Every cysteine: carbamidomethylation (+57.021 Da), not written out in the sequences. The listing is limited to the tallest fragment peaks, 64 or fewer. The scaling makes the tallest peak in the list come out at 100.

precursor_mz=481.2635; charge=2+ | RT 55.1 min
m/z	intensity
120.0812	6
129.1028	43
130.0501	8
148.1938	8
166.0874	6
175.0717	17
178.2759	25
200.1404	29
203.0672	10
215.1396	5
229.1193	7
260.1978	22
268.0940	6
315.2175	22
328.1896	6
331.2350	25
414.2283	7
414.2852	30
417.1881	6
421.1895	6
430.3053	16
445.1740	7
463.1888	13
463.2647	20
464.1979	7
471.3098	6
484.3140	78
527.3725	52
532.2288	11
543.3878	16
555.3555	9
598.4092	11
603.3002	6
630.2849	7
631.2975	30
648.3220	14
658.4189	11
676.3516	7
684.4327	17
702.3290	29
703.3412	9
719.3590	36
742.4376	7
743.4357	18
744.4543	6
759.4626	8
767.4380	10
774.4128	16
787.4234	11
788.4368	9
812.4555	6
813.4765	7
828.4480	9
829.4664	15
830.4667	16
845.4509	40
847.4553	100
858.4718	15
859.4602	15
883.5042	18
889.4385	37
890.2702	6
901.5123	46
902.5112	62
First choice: DSTDLVAKL
ID confidence: 99%
Mods: none
Chemical formula: C41H72N10O16
Theoretical neutral mass: 960.5128 Da
Precursor mass error: -0.3 ppm
Bonds covered: 8 of 8
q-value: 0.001
Source protein: T-complex protein 1 subunit alpha (TCP1, P17987)
Protein positions: 459-467
Precursor neutral mass: 960.512 Da
Order taken from the database: none
What each peak is:
120.0812	6	?
129.1028	43	?
130.0501	8	?
148.1938	8	?
166.0874	6	?
175.0717	17	a2
178.2759	25	?
200.1404	29	int. AK
203.0672	10	b2
215.1396	5	?
229.1193	7	int. DL
260.1978	22	y2
268.0940	6	?
315.2175	22	z3
328.1896	6	int. DLV
331.2350	25	y3
414.2283	7	?
414.2852	30	z4
417.1881	6	?
421.1895	6	?
430.3053	16	y4
445.1740	7	?
463.1888	13	?
463.2647	20	?
464.1979	7	?
471.3098	6	?
484.3140	78	?
527.3725	52	z5
532.2288	11	b5
543.3878	16	y5
555.3555	9	?
598.4092	11	?
603.3002	6	a6
630.2849	7	?
631.2975	30	b6
648.3220	14	c6
658.4189	11	y6
676.3516	7	?
684.4327	17	?
702.3290	29	b7
703.3412	9	?
719.3590	36	c7
742.4376	7	y7-NH3
743.4357	18	z7
744.4543	6	z7+H
759.4626	8	y7
767.4380	10	?
774.4128	16	?
787.4234	11	?
788.4368	9	?
812.4555	6	?
813.4765	7	?
828.4480	9	?
829.4664	15	y8-NH3
830.4667	16	z8
845.4509	40	?
847.4553	100	c8
858.4718	15	?
859.4602	15	?
883.5042	18	?
889.4385	37	?
890.2702	6	?
901.5123	46	?
902.5112	62	?

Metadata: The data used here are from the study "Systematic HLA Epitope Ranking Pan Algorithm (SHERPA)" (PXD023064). Sample organism: Homo sapiens. The peptides were analyzed without enzymatic digestion. Acquisition: EThcD on Orbitrap Fusion Lumos.